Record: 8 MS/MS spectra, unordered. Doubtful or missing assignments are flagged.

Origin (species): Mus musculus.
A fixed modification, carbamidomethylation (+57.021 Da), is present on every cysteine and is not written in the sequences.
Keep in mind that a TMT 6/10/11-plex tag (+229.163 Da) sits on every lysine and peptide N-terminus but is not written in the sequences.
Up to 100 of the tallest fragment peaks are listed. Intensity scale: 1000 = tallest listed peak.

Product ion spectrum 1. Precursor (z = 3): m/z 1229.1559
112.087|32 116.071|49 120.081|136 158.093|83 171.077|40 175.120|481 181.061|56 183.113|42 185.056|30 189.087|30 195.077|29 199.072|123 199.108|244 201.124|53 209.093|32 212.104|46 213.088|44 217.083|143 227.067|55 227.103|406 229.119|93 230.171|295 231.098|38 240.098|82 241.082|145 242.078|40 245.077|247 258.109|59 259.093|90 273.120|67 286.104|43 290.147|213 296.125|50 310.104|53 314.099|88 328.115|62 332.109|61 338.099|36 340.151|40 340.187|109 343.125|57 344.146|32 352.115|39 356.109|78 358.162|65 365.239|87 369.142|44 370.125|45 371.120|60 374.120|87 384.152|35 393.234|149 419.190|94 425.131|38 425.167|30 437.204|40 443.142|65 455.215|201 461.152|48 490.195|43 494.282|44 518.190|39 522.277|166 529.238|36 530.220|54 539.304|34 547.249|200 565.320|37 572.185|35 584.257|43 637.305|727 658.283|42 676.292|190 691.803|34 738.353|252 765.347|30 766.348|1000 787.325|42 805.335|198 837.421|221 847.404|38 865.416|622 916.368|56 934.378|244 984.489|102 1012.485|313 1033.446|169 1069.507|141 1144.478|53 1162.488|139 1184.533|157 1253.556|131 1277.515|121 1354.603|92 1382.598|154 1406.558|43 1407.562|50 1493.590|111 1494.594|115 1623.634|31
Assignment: YEDEVFGDS[Phospho]EPELDEESEDEVEEEQEDR
Confidence: 98%
Other possibilities: none
Peak assignments: [(112.087, "R-NH3 immonium"), (120.081, "F immonium"), (158.093, "y1-NH3"), (175.120, "y1"), (189.087, "internal ES-CO"), (199.072, "internal ES-H2O"), (199.108, "internal EP-CO"), (201.124, "internal EV-CO"), (209.093, "internal EP-H2O"), (217.083, "internal ES"), (227.067, "internal ED-H2O"), (227.103, "internal EP"), (229.119, "internal EV"), (230.171, "cleaved tag"), (231.098, "internal EE-CO"), (240.098, "internal EQ-H2O"), (241.082, "internal EE-H2O"), (245.077, "internal ED"), (258.109, "internal EQ"), (259.093, "internal EE"), (273.120, "y2-NH3"), (290.147, "y2"), (314.099, "internal SED-H2O"), (332.109, "internal SED"), (340.151, "internal ELD-H2O"), (340.187, "internal PEL"), (344.146, "internal DEV"), (356.109, "internal EDE-H2O"), (358.162, "internal ELD"), (365.239, "a1"), (374.120, "internal EDE"), (393.234, "b1"), (419.190, "y3"), (455.215, "internal PELD"), (461.152, "internal DEES"), (494.282, "a2"), (522.277, "b2"), (529.238, "y4-H2O"), (530.220, "y4-NH3"), (547.249, "y4"), (584.257, "internal PELDE"), (637.305, "b3"), (658.283, "y5-H2O"), (676.292, "y5"), (738.353, "a4"), (766.348, "b4"), (787.325, "y6-H2O"), (805.335, "y6"), (837.421, "a5"), (847.404, "b5-H2O"), (865.416, "b5"), (916.368, "y7-H2O"), (934.378, "y7"), (984.489, "a6"), (1012.485, "b6"), (1033.446, "y8"), (1069.507, "b7"), (1144.478, "y9-H2O"), (1162.488, "y9"), (1184.533, "b8"), (1253.556, "b9-H3PO4"), (1277.515, "y10"), (1382.598, "b10-H3PO4"), (1406.558, "y11"), (1407.562, "y11 13C"), (1493.590, "y12"), (1494.594, "y12 13C")]

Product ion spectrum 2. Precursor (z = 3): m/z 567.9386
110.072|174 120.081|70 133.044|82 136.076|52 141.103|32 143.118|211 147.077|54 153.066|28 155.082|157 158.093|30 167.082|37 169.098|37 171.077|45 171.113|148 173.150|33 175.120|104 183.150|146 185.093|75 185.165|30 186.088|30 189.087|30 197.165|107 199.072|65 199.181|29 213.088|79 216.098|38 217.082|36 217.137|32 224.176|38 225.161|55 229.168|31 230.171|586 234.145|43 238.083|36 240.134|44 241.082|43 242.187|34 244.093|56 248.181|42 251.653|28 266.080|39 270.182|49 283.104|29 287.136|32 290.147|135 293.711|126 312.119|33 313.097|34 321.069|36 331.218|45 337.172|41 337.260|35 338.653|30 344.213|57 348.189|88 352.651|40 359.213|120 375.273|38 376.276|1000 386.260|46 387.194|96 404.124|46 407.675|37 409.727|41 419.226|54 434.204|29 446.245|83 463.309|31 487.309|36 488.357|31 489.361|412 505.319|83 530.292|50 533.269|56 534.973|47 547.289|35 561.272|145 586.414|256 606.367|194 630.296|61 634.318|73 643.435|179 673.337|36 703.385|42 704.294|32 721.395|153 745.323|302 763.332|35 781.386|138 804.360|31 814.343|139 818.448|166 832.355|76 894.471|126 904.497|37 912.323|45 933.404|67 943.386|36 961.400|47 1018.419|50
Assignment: ESDS[Phospho]DSEGPIK
Confidence: 55%
Other possibilities: ESDSDS[Phospho]EGPIK (40%)
Peak assignments (best match): [(230.171, "cleaved tag"), (293.711, "y3++"), (331.218, "a1"), (359.213, "b1"), (376.276, "y1"), (446.245, "b2"), (489.361, "y2"), (561.272, "b3"), (586.414, "y3"), (630.296, "b4-H3PO4"), (643.435, "y4"), (745.323, "b5-H3PO4"), (832.355, "b6-H3PO4"), (912.323, "b6-H2O"), (961.400, "b7-H3PO4"), (1018.419, "b8-H3PO4")]

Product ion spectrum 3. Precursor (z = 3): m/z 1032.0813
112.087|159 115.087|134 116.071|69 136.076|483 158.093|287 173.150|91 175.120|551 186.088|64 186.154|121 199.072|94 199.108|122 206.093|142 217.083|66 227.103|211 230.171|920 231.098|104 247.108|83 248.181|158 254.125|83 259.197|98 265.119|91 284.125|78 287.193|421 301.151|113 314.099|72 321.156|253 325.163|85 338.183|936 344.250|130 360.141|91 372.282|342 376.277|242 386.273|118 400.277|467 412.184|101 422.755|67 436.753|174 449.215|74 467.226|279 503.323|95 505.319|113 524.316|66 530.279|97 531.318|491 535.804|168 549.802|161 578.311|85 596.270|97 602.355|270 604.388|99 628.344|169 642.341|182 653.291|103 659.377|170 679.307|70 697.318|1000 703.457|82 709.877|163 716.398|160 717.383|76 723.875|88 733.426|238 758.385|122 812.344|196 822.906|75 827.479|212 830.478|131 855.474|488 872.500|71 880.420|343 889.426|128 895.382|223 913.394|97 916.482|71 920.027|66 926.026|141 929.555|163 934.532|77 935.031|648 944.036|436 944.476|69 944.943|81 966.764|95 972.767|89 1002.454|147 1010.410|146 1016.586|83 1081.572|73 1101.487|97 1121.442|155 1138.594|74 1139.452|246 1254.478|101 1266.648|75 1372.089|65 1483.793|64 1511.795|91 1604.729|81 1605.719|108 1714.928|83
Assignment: GLMAGGRPEGQYS[Phospho]EDEDT[Phospho]DTEEYR
Confidence: 98%
Other possibilities: none
Peak assignments: [(112.087, "R-NH3 immonium"), (136.076, "Y immonium"), (158.093, "y1-NH3"), (175.120, "y1"), (186.088, "internal GQ"), (199.072, "internal DT-H2O"), (199.108, "internal PE-CO"), (217.083, "internal DT"), (227.103, "internal PE"), (230.171, "cleaved tag"), (231.098, "internal TE"), (259.197, "a1"), (284.125, "internal PEG"), (287.193, "b1"), (321.156, "y2-NH3"), (338.183, "y2"), (360.141, "internal TEE"), (372.282, "a2"), (400.277, "b2"), (412.184, "internal PEGQ"), (436.753, "b7++"), (449.215, "y3-H2O"), (467.226, "y3"), (503.323, "a3"), (531.318, "b3"), (549.802, "b9++"), (578.311, "b10++"), (596.270, "y4"), (602.355, "b4"), (642.341, "b11++"), (659.377, "b5"), (679.307, "y5-H2O"), (697.318, "y5"), (716.398, "b6"), (723.875, "b12++"), (758.385, "b13-H3PO4++"), (812.344, "y6"), (822.906, "b14-H3PO4++"), (855.474, "b7-NH3"), (872.500, "b7"), (880.420, "b15-H3PO4++"), (895.382, "y7-H3PO4"), (944.943, "b16-H3PO4++"), (1002.454, "b17-H3PO4++"), (1010.410, "y8-H3PO4"), (1081.572, "b9-NH3"), (1138.594, "b10-NH3"), (1139.452, "y9-H3PO4"), (1254.478, "y10-H3PO4"), (1266.648, "b11-NH3")]

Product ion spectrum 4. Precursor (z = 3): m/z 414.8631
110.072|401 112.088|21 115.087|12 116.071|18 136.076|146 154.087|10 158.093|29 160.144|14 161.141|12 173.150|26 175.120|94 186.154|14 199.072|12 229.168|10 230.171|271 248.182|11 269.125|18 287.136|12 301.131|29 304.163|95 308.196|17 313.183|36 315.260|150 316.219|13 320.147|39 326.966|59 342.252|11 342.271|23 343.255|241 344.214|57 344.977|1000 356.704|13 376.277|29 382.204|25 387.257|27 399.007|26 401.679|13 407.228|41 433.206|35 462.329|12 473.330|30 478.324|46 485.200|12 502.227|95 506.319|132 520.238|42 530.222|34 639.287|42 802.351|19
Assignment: IYHS[Phospho]EER
Confidence: 99%
Other possibilities: none
Peak assignments: [(110.072, "H immonium"), (112.088, "R-NH3 immonium"), (136.076, "Y immonium"), (158.093, "y1-NH3"), (175.120, "y1"), (230.171, "cleaved tag"), (287.136, "y2-NH3"), (301.131, "internal YH"), (304.163, "y2"), (315.260, "a1"), (320.147, "y5-H3PO4++"), (343.255, "b1"), (356.704, "b4-H3PO4++"), (382.204, "parent-H3PO4+++"), (401.679, "y6-H3PO4++"), (433.206, "y3"), (478.324, "a2"), (502.227, "y4-H3PO4"), (506.319, "b2"), (639.287, "y5-H3PO4"), (802.351, "y6-H3PO4")]

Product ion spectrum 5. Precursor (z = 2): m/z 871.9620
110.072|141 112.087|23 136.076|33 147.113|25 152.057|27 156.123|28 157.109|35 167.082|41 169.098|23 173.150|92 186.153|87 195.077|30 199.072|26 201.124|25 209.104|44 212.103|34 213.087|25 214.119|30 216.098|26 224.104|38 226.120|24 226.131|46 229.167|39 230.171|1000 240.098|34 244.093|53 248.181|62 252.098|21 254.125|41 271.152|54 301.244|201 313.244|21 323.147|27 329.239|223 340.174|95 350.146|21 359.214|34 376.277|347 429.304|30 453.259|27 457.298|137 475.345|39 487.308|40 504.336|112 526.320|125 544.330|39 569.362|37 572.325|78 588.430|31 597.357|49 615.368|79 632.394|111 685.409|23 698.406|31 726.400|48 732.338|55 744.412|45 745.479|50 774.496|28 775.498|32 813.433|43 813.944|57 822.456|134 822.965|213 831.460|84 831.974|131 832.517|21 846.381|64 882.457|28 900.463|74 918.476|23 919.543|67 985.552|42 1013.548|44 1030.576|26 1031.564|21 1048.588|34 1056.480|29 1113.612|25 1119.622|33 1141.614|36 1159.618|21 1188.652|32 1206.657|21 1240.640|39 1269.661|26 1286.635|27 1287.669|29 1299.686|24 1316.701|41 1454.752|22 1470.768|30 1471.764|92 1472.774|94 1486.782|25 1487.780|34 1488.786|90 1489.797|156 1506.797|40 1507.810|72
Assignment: VQS[Phospho]AESSLQQK
Confidence: 99%
Other possibilities: none
Peak assignments: [(230.171, "cleaved tag"), (301.244, "a1"), (329.239, "b1"), (376.277, "y1"), (429.304, "a2"), (457.298, "b2"), (487.308, "y2-NH3"), (504.336, "y2"), (526.320, "b3-H3PO4"), (597.357, "b4-H3PO4"), (615.368, "y3-NH3"), (632.394, "y3"), (726.400, "b5-H3PO4"), (745.479, "y4"), (813.433, "b6-H3PO4"), (822.965, "parent-H3PO4++"), (832.517, "y5"), (900.463, "b7-H3PO4"), (919.543, "y6"), (1013.548, "b8-H3PO4"), (1030.576, "y7-H2O"), (1031.564, "y7-NH3"), (1048.588, "y7"), (1119.622, "y8"), (1141.614, "b9-H3PO4"), (1188.652, "y9-H3PO4"), (1269.661, "b10-H3PO4"), (1316.701, "y10-H3PO4")]

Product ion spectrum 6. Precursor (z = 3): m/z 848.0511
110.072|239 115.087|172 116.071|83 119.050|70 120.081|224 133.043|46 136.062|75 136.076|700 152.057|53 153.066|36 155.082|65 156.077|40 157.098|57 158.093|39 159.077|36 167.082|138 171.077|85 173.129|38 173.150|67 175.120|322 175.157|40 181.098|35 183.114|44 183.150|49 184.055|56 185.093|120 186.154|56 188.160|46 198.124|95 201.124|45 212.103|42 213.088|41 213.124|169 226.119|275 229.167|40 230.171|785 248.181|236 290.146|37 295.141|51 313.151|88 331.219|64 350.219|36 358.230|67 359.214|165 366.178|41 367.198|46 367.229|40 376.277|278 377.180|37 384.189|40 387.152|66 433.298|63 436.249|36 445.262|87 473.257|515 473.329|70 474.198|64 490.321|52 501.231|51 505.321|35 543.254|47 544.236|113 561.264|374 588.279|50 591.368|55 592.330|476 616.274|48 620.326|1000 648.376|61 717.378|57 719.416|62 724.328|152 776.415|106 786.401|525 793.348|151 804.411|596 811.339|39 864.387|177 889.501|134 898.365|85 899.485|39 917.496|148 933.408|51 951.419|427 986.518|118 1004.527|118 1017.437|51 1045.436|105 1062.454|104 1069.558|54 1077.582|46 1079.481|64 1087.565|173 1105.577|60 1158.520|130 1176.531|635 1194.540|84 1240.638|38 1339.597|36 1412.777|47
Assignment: ENFPSISTYPQSAS[Phospho]YPSSDR
Confidence: 99%
Other possibilities: none
Peak assignments: [(120.081, "F immonium"), (136.076, "Y immonium"), (157.098, "internal PS-CO"), (158.093, "y1-NH3"), (159.077, "internal SA"), (167.082, "internal PS-H2O"), (173.129, "internal SI-CO"), (175.120, "y1"), (183.114, "internal SI-H2O"), (185.093, "internal PS"), (198.124, "internal PQ-CO"), (201.124, "internal SI"), (226.119, "internal PQ"), (230.171, "cleaved tag"), (290.146, "y2"), (295.141, "internal PQS-H2O"), (313.151, "internal PQS"), (331.219, "a1"), (359.214, "b1"), (377.180, "y3"), (384.189, "internal PQSA"), (387.152, "internal PSSD"), (445.262, "a2"), (473.257, "b2"), (543.254, "y5-H2O"), (544.236, "y5-NH3"), (561.264, "y5"), (592.330, "a3"), (620.326, "b3"), (717.378, "b4"), (724.328, "y6"), (776.415, "a5"), (786.401, "b5-H2O"), (793.348, "y7-H3PO4"), (804.411, "b5"), (864.387, "y8-H3PO4"), (889.501, "a6"), (899.485, "b6-H2O"), (917.496, "b6"), (951.419, "y9-H3PO4"), (986.518, "b7-H2O"), (1004.527, "b7"), (1077.582, "a8"), (1079.481, "y10-H3PO4"), (1087.565, "b8-H2O"), (1105.577, "b8"), (1176.531, "y11-H3PO4"), (1339.597, "y12-H3PO4")]

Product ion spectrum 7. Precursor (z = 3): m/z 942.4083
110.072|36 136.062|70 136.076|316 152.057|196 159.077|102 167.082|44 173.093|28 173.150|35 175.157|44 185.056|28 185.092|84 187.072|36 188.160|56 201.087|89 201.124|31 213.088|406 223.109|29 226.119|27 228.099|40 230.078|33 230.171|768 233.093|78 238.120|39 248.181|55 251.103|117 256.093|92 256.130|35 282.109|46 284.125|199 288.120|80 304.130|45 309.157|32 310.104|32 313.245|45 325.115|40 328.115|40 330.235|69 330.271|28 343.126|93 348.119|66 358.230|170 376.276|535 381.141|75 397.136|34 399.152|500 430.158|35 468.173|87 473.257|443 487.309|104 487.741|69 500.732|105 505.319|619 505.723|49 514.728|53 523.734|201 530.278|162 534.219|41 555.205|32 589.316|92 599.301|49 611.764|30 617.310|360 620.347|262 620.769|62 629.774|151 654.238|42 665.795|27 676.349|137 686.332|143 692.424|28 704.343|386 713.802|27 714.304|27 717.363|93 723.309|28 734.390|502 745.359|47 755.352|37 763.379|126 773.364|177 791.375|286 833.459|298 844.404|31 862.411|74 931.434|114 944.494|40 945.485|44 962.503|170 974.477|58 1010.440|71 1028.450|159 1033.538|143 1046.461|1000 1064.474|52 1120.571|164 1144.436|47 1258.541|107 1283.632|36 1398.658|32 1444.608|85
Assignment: QDGSSSAS[Phospho]DPDADYSAEVNDEK
Confidence: 99%
Other possibilities: none
Peak assignments: [(136.076, "Y immonium"), (159.077, "internal SA"), (173.093, "internal AE-CO"), (185.092, "internal DP-CO"), (187.072, "internal DA"), (201.087, "internal AE"), (213.088, "internal DP"), (223.109, "internal YS-CO"), (230.078, "internal ND"), (230.171, "cleaved tag"), (233.093, "internal YS-H2O"), (251.103, "internal YS"), (284.125, "internal PDA"), (288.120, "internal SAE"), (328.115, "internal DPD"), (330.235, "a1"), (358.230, "b1"), (376.276, "y1"), (399.152, "internal DPDA"), (473.257, "b2"), (487.309, "y2-H2O"), (505.319, "y2"), (530.278, "b3"), (589.316, "a4"), (599.301, "b4-H2O"), (617.310, "b4"), (620.347, "y3"), (676.349, "a5"), (686.332, "b5-H2O"), (704.343, "b5"), (717.363, "y4-NH3"), (734.390, "y4"), (763.379, "a6"), (773.364, "b6-H2O"), (791.375, "b6"), (833.459, "y5"), (844.404, "b7-H2O"), (862.411, "b7"), (931.434, "b8-H3PO4"), (944.494, "y6-H2O"), (945.485, "y6-H2O 13C"), (962.503, "y6"), (1033.538, "y7"), (1046.461, "b9-H3PO4"), (1120.571, "y8"), (1144.436, "b9"), (1258.541, "b11-H3PO4"), (1283.632, "y9"), (1398.658, "y10"), (1444.608, "b13-H3PO4")]

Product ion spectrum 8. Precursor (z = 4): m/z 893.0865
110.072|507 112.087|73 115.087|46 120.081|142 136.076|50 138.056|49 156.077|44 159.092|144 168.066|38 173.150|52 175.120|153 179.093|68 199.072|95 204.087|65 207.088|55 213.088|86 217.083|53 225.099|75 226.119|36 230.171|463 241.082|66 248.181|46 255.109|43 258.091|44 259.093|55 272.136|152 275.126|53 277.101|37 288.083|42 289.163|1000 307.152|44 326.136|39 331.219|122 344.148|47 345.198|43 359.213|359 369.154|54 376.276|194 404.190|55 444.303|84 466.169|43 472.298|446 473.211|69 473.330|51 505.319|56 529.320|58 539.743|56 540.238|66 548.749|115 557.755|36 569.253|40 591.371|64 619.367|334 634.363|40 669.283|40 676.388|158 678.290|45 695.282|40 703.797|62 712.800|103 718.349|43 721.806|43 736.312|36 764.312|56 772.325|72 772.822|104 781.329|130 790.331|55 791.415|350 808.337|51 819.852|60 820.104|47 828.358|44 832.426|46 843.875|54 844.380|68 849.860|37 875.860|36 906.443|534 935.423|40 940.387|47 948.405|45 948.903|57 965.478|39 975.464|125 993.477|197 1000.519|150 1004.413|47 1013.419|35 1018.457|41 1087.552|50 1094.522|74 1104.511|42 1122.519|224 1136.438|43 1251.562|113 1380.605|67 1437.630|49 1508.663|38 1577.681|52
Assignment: ELFGDDSEEEGAS[Phospho]HHS[Phospho]GSDNHSERS[Phospho]DNR
Confidence: 55%
Other possibilities: ELFGDDSEEEGAS[Phospho]HHS[Phospho]GSDNHS[Phospho]ERSDNR (10%); ELFGDDSEEEGASHHS[Phospho]GS[Phospho]DNHSERS[Phospho]DNR (10%); ELFGDDSEEEGAS[Phospho]HHSGS[Phospho]DNHSERS[Phospho]DNR (5%)
Peak assignments (best match): [(110.072, "H immonium"), (112.087, "R-NH3 immonium"), (120.081, "F immonium"), (175.120, "y1"), (199.072, "internal SE-H2O"), (207.088, "internal HS-H2O"), (217.083, "internal SE"), (225.099, "internal HS"), (230.171, "cleaved tag"), (241.082, "internal EE-H2O"), (259.093, "internal EE"), (272.136, "y2-NH3"), (275.126, "internal HH"), (288.083, "internal GDD"), (289.163, "y2"), (331.219, "a1"), (359.213, "b1"), (404.190, "y3"), (444.303, "a2"), (472.298, "b2"), (473.211, "y4-H3PO4"), (548.749, "y9-H3PO4++"), (591.371, "a3"), (619.367, "b3"), (676.388, "b4"), (678.290, "y12-H3PO4++"), (791.415, "b5"), (906.443, "b6"), (965.478, "a7"), (975.464, "b7-H2O"), (993.477, "b7"), (1094.522, "a8"), (1104.511, "b8-H2O"), (1122.519, "b8"), (1251.562, "b9"), (1380.605, "b10"), (1437.630, "b11"), (1508.663, "b12"), (1577.681, "b13-H3PO4")]